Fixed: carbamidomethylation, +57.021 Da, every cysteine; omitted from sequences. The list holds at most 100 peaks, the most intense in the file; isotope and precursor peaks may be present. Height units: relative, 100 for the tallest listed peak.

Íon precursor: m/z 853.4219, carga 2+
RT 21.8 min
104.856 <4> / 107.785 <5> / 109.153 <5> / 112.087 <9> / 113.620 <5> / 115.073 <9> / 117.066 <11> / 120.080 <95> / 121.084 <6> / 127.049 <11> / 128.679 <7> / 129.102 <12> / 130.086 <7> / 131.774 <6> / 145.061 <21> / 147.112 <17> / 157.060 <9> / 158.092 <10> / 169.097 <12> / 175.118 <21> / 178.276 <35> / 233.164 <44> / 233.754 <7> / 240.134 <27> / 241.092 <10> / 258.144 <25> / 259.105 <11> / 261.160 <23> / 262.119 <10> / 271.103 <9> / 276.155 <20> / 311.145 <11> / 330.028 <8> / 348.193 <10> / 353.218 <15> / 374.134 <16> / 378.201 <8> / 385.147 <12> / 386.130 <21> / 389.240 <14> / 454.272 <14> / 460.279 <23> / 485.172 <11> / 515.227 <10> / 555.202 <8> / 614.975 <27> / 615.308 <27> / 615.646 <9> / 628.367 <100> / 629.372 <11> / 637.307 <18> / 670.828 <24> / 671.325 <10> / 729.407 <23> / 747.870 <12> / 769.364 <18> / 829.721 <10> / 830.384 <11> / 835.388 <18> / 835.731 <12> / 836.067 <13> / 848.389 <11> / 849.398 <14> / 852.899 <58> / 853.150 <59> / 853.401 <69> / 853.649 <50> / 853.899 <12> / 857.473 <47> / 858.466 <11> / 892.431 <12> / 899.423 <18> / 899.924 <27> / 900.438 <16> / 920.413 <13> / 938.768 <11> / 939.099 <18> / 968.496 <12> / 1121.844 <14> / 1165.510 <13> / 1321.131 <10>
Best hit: LFSDGNSQGATPAAIEK (confident)
Modifications: none
Chemical formula: C73H116N20O27
Calculated mass: 1704.8319 Da
Error: -1.5 ppm
Intensity explained: 40%
Bond coverage: 9 of 16
Protein: Collagen alpha-1(VI) chain (COL6A1, P12109)
Protein's organism: Homo sapiens
Residues whose order the peaks leave open: L1-F2, D4-Q8, G9-A10, P12-A13
Marked peaks: y6 at 628.367, imm. F at 120.080, y9 at 857.473, a2 at 233.164, internal PAA at 240.134, y2-H2O at 258.144, y14-H2O(2+) at 670.828, b2 at 261.160, y7 at 729.407, y4 at 460.279, y2 at 276.155, y1 at 147.112, internal SDGN at 374.134, internal PAAI at 353.218, y3 at 389.240, y10-NH3 at 968.496, y1-H2O at 129.102, internal GNS at 259.105, y6+i at 629.372, internal GNS-H2O at 241.092, b3 at 348.193, y14-H2O(2+)+i at 671.325, y1-NH3 at 130.086, imm. F+i at 121.084

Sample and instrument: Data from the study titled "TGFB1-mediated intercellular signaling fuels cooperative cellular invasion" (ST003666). Organism(s): Homo sapiens. Recorded for this sample: material: conditioned medium; strain: follower subpopulation. Proteins were digested with trypsin. These are HCD spectra acquired on Thermo Orbitrap Fusion Lumos Tribrid.